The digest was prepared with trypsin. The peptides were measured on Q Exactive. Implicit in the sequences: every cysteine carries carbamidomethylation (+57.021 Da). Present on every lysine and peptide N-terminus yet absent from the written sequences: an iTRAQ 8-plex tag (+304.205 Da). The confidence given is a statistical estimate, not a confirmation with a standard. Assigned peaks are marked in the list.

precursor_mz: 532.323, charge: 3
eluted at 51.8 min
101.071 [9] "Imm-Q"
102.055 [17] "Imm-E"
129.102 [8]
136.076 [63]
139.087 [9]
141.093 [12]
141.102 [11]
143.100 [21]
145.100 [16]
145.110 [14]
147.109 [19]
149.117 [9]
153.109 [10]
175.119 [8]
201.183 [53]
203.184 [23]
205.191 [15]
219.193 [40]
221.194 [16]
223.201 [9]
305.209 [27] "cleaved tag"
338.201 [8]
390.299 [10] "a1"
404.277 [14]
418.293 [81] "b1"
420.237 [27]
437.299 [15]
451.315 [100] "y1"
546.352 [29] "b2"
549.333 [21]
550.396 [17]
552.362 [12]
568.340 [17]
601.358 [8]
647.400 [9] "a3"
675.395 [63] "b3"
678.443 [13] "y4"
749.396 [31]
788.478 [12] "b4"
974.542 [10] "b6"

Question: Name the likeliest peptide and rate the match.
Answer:
* LQELEGAVK (99%)

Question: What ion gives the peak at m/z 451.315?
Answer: m/z 451.315 represents y1, namely the last residue (K), charge 1+.

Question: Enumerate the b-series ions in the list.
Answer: b1, b2, b3, b4 and b6.